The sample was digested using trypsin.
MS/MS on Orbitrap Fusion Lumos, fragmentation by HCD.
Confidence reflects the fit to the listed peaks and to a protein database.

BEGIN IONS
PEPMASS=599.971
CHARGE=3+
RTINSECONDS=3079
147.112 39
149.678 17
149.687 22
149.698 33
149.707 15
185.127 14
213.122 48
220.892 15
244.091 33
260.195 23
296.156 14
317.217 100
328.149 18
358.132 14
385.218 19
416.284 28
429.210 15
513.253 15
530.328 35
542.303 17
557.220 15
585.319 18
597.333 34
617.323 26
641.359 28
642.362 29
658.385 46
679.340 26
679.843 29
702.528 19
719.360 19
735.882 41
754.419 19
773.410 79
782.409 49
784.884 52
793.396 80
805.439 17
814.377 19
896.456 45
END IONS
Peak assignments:
147.112 y1
260.195 y2
317.217 y3
416.284 y4
530.328 y5
658.385 y6
773.410 y7
679.340 y12²⁺
735.882 y13²⁺
793.396 y14²⁺
213.122 b2
328.149 b3
597.333 b5
782.409 b7
896.456 b8
513.253 b9²⁺
641.359 y6-NH3
784.884 y14-NH3²⁺
185.127 a2
754.419 a7
244.091 internal NE
358.132 internal DQN
385.218 internal DLR
679.843 y12²⁺ M+1
Interpretation: [+27.9949]-LADLRGQNEDQNVGIK (80%); another sequence or form (20%)
Measured neutral mass: 1796.891 Da